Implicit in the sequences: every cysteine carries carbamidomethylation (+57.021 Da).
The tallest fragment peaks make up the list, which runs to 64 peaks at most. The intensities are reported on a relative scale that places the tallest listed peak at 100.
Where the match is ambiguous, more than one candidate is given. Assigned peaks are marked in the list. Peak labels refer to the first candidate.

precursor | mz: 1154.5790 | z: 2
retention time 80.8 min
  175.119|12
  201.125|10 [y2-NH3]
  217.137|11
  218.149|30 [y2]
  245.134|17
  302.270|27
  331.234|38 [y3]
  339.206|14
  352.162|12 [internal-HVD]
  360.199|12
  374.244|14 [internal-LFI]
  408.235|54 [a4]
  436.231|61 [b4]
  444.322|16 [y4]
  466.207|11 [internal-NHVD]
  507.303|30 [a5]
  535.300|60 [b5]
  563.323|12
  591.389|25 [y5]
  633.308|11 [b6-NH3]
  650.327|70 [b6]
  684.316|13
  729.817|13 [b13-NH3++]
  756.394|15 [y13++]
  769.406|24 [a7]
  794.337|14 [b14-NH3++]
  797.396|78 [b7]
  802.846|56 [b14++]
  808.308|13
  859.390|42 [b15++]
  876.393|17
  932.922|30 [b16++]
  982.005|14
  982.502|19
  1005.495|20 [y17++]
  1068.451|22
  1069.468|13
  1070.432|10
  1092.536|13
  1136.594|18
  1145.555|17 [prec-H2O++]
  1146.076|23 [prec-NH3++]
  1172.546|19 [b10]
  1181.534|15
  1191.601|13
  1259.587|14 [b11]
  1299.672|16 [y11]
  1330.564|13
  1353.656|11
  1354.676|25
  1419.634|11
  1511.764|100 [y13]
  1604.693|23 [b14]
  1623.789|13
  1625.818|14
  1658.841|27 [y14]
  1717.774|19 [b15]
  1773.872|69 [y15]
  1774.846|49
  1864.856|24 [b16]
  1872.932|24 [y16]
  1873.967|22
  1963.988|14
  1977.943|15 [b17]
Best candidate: IANHVDFPDYSSEELFIIAK
Conf.: 0.99
Monoisotopic mass: 2307.1423 Da; Matched intensity: 71%; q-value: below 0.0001; Source protein: CbbX (cbbX, D1J7C8); Organism: Ectocarpus siliculosus; Precursor neutral mass: 2307.143 Da; Stretches of unproven order: I1-N3, P8-D9, S12-E14, A19-K20

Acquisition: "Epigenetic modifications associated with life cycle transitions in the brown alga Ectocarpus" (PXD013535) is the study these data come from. Source species: Ectocarpus siliculosus. Sample details: strain: Ec32; material: histones from isolated nuclei; extract: acid-extracted histones, SDS-PAGE gel band, protease digest. The protease used was trypsin. For these measurements the instrument was Q Exactive HF-X and fragmentation was done by HCD.